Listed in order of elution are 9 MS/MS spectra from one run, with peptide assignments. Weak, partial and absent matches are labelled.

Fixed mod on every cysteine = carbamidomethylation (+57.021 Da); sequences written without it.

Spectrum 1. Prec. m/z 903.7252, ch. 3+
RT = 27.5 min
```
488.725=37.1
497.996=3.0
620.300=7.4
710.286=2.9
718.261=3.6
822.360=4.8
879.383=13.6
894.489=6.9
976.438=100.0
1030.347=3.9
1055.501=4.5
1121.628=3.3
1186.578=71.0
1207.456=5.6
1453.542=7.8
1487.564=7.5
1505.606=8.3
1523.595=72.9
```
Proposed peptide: SNATSEDHDYSTSGAPLPGSDSAEASR
Probability correct: 60%
Other contenders: something else - 40%
Precursor neutral mass: 2708.154 Da
Interpreted peaks:
620.300 → y6
822.360 → y8
879.383 → y9
976.438 → y10
488.725 → y10 2+
1186.578 → y12
1207.456 → b11
1523.595 → b15
718.261 → b14-NH3 2+

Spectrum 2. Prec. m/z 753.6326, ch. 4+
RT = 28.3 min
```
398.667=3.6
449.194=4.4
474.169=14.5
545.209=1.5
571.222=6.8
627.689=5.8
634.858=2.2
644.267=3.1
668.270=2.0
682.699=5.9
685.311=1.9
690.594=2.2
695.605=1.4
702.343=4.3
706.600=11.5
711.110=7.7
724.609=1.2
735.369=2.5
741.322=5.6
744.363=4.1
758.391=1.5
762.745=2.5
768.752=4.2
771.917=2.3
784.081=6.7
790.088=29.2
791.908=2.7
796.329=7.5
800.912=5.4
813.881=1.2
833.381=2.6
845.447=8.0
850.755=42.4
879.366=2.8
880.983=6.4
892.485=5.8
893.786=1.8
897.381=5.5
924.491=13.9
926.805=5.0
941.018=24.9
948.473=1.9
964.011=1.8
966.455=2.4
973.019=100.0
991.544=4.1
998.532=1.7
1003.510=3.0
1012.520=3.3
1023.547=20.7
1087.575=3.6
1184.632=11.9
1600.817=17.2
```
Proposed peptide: VAPNM[Oxidation]DPPQTPSAFM[Oxidation]KPRPSTPSSIPTK
Probability correct: 90%
Other contenders: nothing close
Bonds covered: 10 of 27
From protein: ATP synthase subunit delta', mitochondrial (At5g47030, Q96252)
Organism: Arabidopsis thaliana
Precursor neutral mass: 3010.501 Da
Interpreted peaks:
771.917 → y14 2+
845.447 → y15 2+
880.983 → y16 2+
924.491 → y17 2+
973.019 → y18 2+
1023.547 → y19 2+
682.699 → y19 3+
1087.575 → y20 2+
1184.632 → y22 2+
790.088 → y22 3+
711.110 → y26 4+
644.267 → b6
741.322 → b7
966.455 → b9
941.018 → y18-CH4SO 2+
964.011 → y18-H2O 2+
991.544 → y19-CH4SO 2+
474.169 → int. PNM[Oxidation]D
571.222 → int. PNM[Oxidation]DP
668.270 → int. PNM[Oxidation]DPP

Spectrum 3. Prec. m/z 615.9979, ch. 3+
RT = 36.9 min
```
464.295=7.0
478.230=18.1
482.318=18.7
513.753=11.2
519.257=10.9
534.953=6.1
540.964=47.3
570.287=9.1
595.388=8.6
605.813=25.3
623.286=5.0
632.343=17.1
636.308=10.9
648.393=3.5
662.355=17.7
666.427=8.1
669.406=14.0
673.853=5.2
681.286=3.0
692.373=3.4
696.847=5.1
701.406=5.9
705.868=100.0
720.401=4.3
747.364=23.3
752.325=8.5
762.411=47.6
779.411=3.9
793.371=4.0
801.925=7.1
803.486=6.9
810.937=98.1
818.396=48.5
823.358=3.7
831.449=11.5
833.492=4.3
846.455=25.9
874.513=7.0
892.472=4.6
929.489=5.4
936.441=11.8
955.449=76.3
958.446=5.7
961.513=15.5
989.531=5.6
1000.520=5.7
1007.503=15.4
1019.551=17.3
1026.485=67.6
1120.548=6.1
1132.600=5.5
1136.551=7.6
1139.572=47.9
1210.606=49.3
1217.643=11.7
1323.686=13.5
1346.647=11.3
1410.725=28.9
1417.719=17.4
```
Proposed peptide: GPAPLSLALAHADIDEAGK
Probability correct: 99%
Other contenders: nothing close
Bonds covered: 11 of 18
Precursor neutral mass: 1844.972 Da
Interpreted peaks:
747.364 → y7
818.396 → y8
955.449 → y9
478.230 → y9 2+
1026.485 → y10
513.753 → y10 2+
1139.572 → y11
570.287 → y11 2+
1210.606 → y12
605.813 → y12 2+
1323.686 → y13
662.355 → y13 2+
1410.725 → y14
705.868 → y14 2+
762.411 → y15 2+
810.937 → y16 2+
540.964 → y16 3+
846.455 → y17 2+
696.847 → y14-H2O 2+
801.925 → y16-H2O 2+
595.388 → int. PLSLAL

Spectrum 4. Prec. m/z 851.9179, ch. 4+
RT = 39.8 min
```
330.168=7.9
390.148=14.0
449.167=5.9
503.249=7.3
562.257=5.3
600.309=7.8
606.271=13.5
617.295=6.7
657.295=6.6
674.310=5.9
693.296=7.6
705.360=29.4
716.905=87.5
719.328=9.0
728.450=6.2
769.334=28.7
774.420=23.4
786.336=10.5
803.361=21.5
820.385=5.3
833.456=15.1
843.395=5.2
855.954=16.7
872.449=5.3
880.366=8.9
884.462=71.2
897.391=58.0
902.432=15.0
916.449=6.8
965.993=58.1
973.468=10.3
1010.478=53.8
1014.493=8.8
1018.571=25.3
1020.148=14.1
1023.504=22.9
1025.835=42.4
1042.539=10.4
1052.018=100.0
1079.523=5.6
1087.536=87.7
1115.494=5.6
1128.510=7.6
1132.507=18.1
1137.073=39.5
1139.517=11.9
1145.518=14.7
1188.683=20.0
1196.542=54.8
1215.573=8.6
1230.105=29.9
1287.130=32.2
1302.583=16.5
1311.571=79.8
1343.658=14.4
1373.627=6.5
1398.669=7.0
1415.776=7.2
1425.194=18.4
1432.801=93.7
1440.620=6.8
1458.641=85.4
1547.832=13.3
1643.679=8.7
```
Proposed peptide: SEIPEYLNGEVAGDYGYDPFGLGKKPENFAK
Probability correct: 99%
Other contenders: nothing close
Bonds covered: 18 of 30
Precursor neutral mass: 3403.642 Da
Interpreted peaks:
705.360 → y6
833.456 → y7
1018.571 → y9
1188.683 → y11
1432.801 → y13
716.905 → y13 2+
1547.832 → y14
774.420 → y14 2+
855.954 → y15 2+
884.462 → y16 2+
965.993 → y17 2+
1023.504 → y18 2+
1052.018 → y19 2+
1087.536 → y20 2+
1137.073 → y21 2+
1230.105 → y23 2+
1287.130 → y24 2+
1343.658 → y25 2+
1425.194 → y26 2+
1025.835 → y28 3+
330.168 → b3
719.328 → b6
1415.776 → y13-NH3
1014.493 → y18-H2O 2+
1115.494 → b10-NH3
503.249 → int. IPEY
617.295 → int. PEYLN
Apparently also in the isolation window: MLFDGEIQYNMDAR, 2+, precursor 851.88. Ions: y5 606.271, b6 693.296, y6 769.334, y7 897.391, y8 1010.478, y9 1139.517, y10 1196.542, y11 1311.571, y12 1458.641

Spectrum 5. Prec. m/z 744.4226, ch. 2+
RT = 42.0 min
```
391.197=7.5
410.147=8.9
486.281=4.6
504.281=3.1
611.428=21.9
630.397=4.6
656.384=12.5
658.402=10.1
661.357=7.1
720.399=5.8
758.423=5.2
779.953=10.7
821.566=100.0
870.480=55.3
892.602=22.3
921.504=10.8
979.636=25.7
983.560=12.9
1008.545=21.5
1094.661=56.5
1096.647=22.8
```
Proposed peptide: VFM[Oxidation]DSAPIPLLLR
Probability correct: 90%
Other contenders: nothing close
Bonds covered: 5 of 12
Precursor neutral mass: 1486.831 Da
Interpreted peaks:
611.428 → y5
821.566 → y7
892.602 → y8
979.636 → y9
1094.661 → y10

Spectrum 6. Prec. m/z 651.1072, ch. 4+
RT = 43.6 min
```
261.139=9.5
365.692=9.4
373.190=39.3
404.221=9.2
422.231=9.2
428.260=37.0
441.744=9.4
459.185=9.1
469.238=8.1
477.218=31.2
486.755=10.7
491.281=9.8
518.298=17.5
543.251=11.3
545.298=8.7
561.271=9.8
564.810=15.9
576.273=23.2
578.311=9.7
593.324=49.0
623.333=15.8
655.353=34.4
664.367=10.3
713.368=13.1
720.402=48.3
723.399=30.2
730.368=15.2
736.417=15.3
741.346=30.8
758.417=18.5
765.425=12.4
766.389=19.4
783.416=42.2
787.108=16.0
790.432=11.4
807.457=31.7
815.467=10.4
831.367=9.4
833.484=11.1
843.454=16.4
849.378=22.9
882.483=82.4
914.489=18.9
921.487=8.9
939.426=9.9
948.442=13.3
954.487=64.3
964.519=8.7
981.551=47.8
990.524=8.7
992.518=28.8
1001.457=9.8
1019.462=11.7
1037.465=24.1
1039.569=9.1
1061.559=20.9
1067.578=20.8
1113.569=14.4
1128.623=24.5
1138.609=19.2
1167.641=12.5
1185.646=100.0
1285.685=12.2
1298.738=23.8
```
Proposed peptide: ELANGRLAM[Oxidation]LAFLGFVVQHNVTGK
Probability correct: 90%
Other contenders: nothing close
Bonds covered: 11 of 23
Precursor neutral mass: 2600.400 Da
Interpreted peaks:
518.298 → y5
655.353 → y6
783.416 → y7
882.483 → y8
441.744 → y8 2+
981.551 → y9
491.281 → y9 2+
1128.623 → y10
564.810 → y10 2+
1185.646 → y11
593.324 → y11 2+
1298.738 → y12
723.399 → y13 2+
815.467 → y15 2+
787.108 → y22 3+
486.755 → b9 2+
766.389 → y7-NH3
964.519 → y9-NH3
1167.641 → y11-H2O
623.333 → b6-H2O
736.417 → b7-H2O
807.457 → b8-H2O
404.221 → b8-H2O 2+
954.487 → b9-H2O
1067.578 → b10-H2O
1138.609 → b11-H2O
1285.685 → b12-H2O

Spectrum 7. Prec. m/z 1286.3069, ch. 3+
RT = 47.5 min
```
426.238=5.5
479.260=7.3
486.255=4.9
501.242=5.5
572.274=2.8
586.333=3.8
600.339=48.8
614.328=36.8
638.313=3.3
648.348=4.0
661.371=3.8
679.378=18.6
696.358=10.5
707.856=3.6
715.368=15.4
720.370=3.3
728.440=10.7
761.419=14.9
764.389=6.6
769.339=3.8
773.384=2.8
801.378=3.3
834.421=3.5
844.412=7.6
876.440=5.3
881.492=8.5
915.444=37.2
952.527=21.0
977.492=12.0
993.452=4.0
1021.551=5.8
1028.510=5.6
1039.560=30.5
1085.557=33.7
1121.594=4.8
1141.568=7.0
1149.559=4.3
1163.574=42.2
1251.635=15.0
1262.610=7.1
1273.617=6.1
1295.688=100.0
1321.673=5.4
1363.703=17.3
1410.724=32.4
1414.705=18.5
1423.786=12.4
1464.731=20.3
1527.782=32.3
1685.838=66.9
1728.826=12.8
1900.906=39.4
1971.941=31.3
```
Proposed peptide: KGEWLPGLASPDYLTGSLAGDNGFDPLGLAEDPENLK
Probability correct: 99%
Other contenders: nothing close
Bonds covered: 20 of 36
From protein: Chlorophyll a-b binding protein 4, chloroplastic (LHCA4, P27521)
Organism: Arabidopsis thaliana
Precursor neutral mass: 3855.899 Da
Interpreted peaks:
600.339 → y5
715.368 → y6
844.412 → y7
915.444 → y8
1028.510 → y9
1085.557 → y10
1295.688 → y12
648.348 → y12 2+
1410.724 → y13
1728.826 → y16
1900.906 → y18
1971.941 → y19
501.242 → b4
614.328 → b5
881.492 → b8
952.527 → b9
1039.560 → b10
1251.635 → b12
1414.705 → b13
707.856 → b13 2+
1527.782 → b14
764.389 → b14 2+
1685.838 → b16
486.255 → y4-NH3
1021.551 → b10-H2O
834.421 → b16-H2O 2+
1141.568 → b23-H2O 2+
586.333 → a5
426.238 → int. PGLAS

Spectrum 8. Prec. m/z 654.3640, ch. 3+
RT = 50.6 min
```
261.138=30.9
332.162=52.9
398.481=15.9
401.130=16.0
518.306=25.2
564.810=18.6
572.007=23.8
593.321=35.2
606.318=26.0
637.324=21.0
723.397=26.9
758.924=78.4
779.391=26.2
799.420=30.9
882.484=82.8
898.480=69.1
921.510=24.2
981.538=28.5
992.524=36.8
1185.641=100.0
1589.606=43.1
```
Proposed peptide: LAM[Oxidation]LAFLGFVVQHNVTGK
Probability correct: 90%
Other contenders: nothing close
Bonds covered: 7 of 17
Precursor neutral mass: 1960.070 Da
Interpreted peaks:
882.484 → y8
981.538 → y9
564.810 → y10 2+
1185.641 → y11
593.321 → y11 2+
723.397 → y13 2+
758.924 → y14 2+
332.162 → b3

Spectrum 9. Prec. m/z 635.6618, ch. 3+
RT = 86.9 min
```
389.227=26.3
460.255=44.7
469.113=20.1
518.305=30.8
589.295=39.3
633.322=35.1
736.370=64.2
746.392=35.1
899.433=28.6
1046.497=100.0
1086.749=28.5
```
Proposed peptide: LAMVAM[Oxidation]LIFYFEAGQGK
Probability correct: 50%
Other contenders: LAM[Oxidation]VAMLIFYFEAGQGK - 40%
Precursor neutral mass: 1903.964 Da
Interpreted peaks for the first candidate:
460.255 → y5
589.295 → y6
736.370 → y7
899.433 → y8
1046.497 → y9
633.322 → b6
746.392 → b7

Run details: Sample source (organism): Arabidopsis thaliana. Recorded for this sample: strain: Col-0; time: 2.5 weeks growth; medium: soil, 16 hour photoperiod. Protease used: trypsin. Mass spectrometer: Q Exactive.